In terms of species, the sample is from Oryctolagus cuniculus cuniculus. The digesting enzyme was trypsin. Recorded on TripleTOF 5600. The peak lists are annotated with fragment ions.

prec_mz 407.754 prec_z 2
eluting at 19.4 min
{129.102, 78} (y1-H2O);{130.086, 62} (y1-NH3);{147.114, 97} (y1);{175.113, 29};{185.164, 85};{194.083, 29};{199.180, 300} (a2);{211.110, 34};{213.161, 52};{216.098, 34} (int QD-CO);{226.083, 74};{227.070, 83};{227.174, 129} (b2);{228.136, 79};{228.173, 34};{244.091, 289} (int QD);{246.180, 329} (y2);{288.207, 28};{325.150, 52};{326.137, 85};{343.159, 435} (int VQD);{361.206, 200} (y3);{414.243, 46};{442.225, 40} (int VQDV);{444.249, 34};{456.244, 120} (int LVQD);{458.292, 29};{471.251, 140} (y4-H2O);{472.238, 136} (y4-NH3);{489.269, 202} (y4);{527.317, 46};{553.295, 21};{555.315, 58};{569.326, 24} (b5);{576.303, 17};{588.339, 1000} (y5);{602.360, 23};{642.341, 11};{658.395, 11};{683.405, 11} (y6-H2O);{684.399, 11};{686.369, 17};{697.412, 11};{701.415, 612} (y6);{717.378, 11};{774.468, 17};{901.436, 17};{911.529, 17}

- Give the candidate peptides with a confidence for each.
  - ILVQDVK 99%

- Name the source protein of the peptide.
  Disintegrin and metalloproteinase domain-containing protein 20-like (LOC100345032, G1SVE7), residues 596 to 602.